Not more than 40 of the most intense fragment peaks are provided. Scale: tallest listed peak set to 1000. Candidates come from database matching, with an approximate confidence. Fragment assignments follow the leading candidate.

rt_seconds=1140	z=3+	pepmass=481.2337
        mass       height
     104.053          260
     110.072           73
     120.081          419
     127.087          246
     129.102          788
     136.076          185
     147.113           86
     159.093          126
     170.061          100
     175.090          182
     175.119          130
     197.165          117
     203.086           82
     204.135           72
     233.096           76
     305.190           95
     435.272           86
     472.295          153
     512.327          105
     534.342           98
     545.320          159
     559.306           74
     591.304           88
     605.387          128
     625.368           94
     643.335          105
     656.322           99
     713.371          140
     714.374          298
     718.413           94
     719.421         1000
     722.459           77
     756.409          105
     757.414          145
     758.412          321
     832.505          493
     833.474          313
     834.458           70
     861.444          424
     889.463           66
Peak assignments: 104.053 is imm. M, 120.081 is imm. F, 129.102 is y1-18, 147.113 is y1, 204.135 is y2, 233.096 is a2, 559.306 is y10-64^2, 591.304 is y10^2
First choice: MEM(ox)FDNIKNVGK
Confidence in the match: probable
PTMs: oxidation on M3 | Calculated monoisotopic mass: 1440.6741 Da | Intensity explained: 24% | Taxon: Methanococcus maripaludis | Precursor neutral mass: 1440.679 Da | Residues the ladder does not order: M1-E2, M3-V10
Apparently also in the isolation window: KINAVFIR/2 at m/z 480.81, with 175.119 is y1, 435.272 is y3, 534.342 is y4, 719.421 is y6, 832.505 is y7

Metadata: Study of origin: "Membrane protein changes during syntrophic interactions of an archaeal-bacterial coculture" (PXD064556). The study covers Nitratidesulfovibrio vulgaris str. Hildenborough and Methanococcus maripaludis S2. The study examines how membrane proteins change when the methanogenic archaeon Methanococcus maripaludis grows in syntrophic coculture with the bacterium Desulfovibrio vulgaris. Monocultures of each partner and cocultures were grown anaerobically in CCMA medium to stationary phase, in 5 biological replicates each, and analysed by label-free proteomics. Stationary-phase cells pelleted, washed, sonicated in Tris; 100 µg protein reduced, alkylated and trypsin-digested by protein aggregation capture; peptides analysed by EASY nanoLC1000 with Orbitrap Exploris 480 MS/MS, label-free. Enzymatic digestion was performed using trypsin. MS/MS on Orbitrap Exploris 480, fragmentation by HCD.